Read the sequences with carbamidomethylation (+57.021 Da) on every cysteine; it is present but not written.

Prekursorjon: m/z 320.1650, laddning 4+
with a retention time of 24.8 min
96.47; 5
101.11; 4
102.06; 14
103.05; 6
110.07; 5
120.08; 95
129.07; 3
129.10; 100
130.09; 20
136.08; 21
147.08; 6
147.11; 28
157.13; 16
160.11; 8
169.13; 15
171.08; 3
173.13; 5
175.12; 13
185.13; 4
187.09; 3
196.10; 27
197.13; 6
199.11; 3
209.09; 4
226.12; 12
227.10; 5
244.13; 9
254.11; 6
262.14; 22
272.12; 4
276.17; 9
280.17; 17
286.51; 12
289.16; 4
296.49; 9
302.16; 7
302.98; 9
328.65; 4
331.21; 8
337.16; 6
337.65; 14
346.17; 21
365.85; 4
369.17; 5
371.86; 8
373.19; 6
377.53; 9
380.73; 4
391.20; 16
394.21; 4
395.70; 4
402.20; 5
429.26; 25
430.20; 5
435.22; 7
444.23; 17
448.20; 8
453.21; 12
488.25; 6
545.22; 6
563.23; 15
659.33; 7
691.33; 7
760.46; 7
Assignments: 129.10 [y1-H2O]; 120.08 [imm F]; 147.11 [y1]; 196.10 [b3^2+]; 262.14 [y2]; 346.17 [y6^2+]; 130.09 [y1-NH3]; 444.23 [b8^2+]; 391.20 [b3]; 169.13 [int(PV-CO)]; 563.23 [y5]; 337.65 [y6-NH3^2+]; 102.06 [imm E]; 244.13 [y2-H2O]; 276.17 [b2]; 377.53 [y10^3+]; 448.20 [y4]; 691.33 [y6]; 435.22 [b8-H2O^2+]; 337.16 [y6-H2O^2+]; 373.19 [b3-H2O]; 488.25 [b4]; 197.13 [int(PV)]; 545.22 [y5-H2O]; 430.20 [y4-H2O]; 395.70 [y7^2+]; 101.11 [imm K]; 187.09 [y3-H2O^2+]
Candidates: {"FKDPVKDGEDK": "very high, 99%"}
PTMs: none
Elemental formula: C56H88N14O20
Theoretical neutral mass: 1276.6299 Da
Share of listed intensity explained: 64%
Cleavages seen: 10 of 10
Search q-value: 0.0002
Neutral mass: 1276.631 Da
Order not fixed by the main ion series: none

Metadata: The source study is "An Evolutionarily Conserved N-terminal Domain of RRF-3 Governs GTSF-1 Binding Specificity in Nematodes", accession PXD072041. The study covers Caenorhabditis briggsae and Pristionchus pacificus. Conditions of this sample: material: whole animals (gravid adults); genotype: wild type; treatment: IgG control (rabbit IgG); time: adult; extract: immunoprecipitation. The sample was digested using trypsin. MS/MS on Q Exactive Plus, fragmentation by HCD.